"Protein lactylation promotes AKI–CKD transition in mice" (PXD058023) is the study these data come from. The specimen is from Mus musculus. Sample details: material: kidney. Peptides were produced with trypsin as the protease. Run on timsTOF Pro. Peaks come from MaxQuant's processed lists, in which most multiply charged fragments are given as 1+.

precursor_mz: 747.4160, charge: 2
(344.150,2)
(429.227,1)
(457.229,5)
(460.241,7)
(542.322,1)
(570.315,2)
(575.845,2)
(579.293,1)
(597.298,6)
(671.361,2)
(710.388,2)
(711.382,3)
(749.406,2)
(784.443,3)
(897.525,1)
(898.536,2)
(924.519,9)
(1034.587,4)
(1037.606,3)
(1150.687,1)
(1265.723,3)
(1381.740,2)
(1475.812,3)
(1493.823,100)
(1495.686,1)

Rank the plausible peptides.
- IDDLIK[hydroxyisobutyryl]LHPESK: 90%

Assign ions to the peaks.
y(4) at 460.241; y(5) +H at 597.298; y(6) +L at 710.388; y(7) +K[hydroxyisobutyryl] at 924.519; y(8) +I at 1037.606; y(9) +L at 1150.687; y(9)++ at 575.845; y(10) +D at 1265.723; b(3) +IDD at 344.150; b(4) +L at 457.229; b(5) +I at 570.315; b(6) +K[hydroxyisobutyryl] at 784.443; b(7) +L at 897.525; b(8) +H at 1034.587; y(5)-H2O at 579.293; a(5) at 542.322; precursor at 1493.823

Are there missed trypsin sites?
No missed cleavages.

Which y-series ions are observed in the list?
y4, y5, y6, y7, y8, y9 and y10.